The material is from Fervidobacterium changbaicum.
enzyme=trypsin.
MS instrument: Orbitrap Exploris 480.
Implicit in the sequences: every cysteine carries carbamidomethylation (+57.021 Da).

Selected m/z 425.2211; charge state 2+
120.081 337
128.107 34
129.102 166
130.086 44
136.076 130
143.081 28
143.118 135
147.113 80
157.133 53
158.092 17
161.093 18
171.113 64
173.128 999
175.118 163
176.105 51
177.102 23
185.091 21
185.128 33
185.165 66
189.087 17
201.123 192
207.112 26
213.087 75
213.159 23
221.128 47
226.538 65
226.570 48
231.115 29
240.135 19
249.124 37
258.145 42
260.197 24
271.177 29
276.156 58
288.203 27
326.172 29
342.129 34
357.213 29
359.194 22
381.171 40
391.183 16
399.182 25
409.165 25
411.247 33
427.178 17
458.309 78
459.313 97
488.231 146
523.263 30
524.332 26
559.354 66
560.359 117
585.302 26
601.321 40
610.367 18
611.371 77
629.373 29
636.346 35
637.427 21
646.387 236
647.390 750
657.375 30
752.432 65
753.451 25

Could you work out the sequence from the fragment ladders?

Converting the precursor at m/z 425.2211 (2+) to neutral mass gives 848.428 Da.

The y series goes from the C-terminus, and its starting value is water plus a proton (19.018):
y1 147.113: +128.095 = K
y2 276.156: +129.043 = E
y3 391.183: +115.027 = D
y4 488.231: +97.048 = P
y5 601.321: +113.090 = L/I
The gap from the last y ion to the whole peptide (MH+) is 248.11, which corresponds to perhaps F + T (order unknown)

What the steps support is <gap 248.11>LPDEK; they leave the rest open. Any L could be I.

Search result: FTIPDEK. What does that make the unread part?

248.11: FT, 248.116 by calculation
Whole peptide: calculated 848.428 Da, measured 848.428.

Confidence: 0.99
Peak annotations:
m/z 147.113: y1
m/z 276.156: y2
m/z 391.183: y3
m/z 488.231: y4
m/z 601.321: y5
m/z 249.124: b2
m/z 129.102: y1-H2O
m/z 130.086: y1-NH3
m/z 258.145: y2-H2O
m/z 231.115: b2-H2O
m/z 221.128: a2
m/z 120.081: F immonium